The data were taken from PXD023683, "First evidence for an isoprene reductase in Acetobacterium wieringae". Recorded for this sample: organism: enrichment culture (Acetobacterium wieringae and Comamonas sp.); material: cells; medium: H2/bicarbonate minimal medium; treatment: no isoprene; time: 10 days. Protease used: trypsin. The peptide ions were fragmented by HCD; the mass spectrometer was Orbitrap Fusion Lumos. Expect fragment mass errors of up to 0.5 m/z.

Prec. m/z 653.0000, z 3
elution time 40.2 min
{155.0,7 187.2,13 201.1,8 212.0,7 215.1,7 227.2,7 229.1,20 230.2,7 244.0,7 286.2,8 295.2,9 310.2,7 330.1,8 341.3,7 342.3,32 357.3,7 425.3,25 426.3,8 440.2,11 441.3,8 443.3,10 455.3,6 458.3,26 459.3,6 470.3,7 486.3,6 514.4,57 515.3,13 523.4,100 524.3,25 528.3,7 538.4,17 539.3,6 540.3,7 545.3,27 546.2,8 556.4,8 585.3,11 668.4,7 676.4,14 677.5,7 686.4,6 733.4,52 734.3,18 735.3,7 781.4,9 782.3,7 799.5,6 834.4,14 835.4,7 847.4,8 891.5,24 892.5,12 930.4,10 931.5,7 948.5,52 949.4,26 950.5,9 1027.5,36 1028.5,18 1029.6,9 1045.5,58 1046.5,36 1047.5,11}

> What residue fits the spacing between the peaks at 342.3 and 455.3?
Delta = 113.0; match: leucine or isoleucine (L/I) (residue mass 113.1).

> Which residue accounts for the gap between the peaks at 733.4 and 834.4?
The gap amounts to 101.0; the matching residue is threonine (T) at residue mass 101.0.

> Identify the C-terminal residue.
Arginine [R].

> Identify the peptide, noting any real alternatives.
1. IDLLTIDGAPGGTGMSPWR (confidence 99%)

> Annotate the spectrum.
y3 (458.3) | y4 (545.3) | y5 (676.4) | y6 (733.4) | y7 (834.4) | y8 (891.5) | y9 (948.5) | y10 (1045.5) | y10^2 (523.4) | b2 (229.1) | b3 (342.3) | b4 (455.3) | b5 (556.4) | y3-H2O (440.2) | y9-H2O (930.4) | y10-H2O^2 (514.4) | b5-H2O (538.4) | a2 (201.1) | y3 iso1 (459.3) | b5-H2O iso1 (539.3) | y4 iso1 (546.2) | y5 iso1 (677.5) | y6 iso1 (734.3) | y7 iso1 (835.4) | y8 iso1 (892.5) | y9-H2O iso1 (931.5) | y9 iso1 (949.4) | y10 iso1 (1046.5)

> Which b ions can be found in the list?
b2, b3, b4 and b5.